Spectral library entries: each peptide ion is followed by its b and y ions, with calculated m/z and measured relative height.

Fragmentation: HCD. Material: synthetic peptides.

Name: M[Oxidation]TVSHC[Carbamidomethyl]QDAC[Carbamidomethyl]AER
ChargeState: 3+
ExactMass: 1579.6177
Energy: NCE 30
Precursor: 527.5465
mz_array: [175.12,249.09,268.12,304.16,375.20,505.19,535.23,573.72,606.27,617.24,666.77,717.30,721.29,849.35,1009.38]
intensity_array: [21,13,8,11,50,12,85,46,53,92,100,33,51,27,29]
label: ["y1","b2","y4²⁺","y2","y3","y8²⁺","y4","y9²⁺","y5","y10²⁺","y11²⁺","y12²⁺","y6","y7","y8"]

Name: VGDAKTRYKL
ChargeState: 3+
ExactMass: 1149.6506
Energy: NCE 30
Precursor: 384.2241
mz_array: [132.10,157.10,260.20,272.12,340.71,404.76,440.27,497.79,510.29,526.30,579.36,680.41,808.50,879.54]
intensity_array: [4,6,5,2,2,13,54,14,1,100,5,35,9,5]
label: ["y1","b2","y2","b3","y5²⁺","y6²⁺","y7²⁺","y8²⁺","b9²⁺","y9²⁺","y4","y5","y6","y7"]

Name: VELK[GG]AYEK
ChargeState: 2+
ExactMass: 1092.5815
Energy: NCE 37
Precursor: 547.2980
mz_array: [147.11,229.12,276.16,376.70,433.24,439.22,510.26,584.34,655.38,752.39,865.48,994.52]
intensity_array: [39,100,23,1,10,48,96,1,2,64,82,42]
label: ["y1","b2","y2","y5²⁺","y6²⁺","y3","y4","b4","b5","y5","y6","y7"]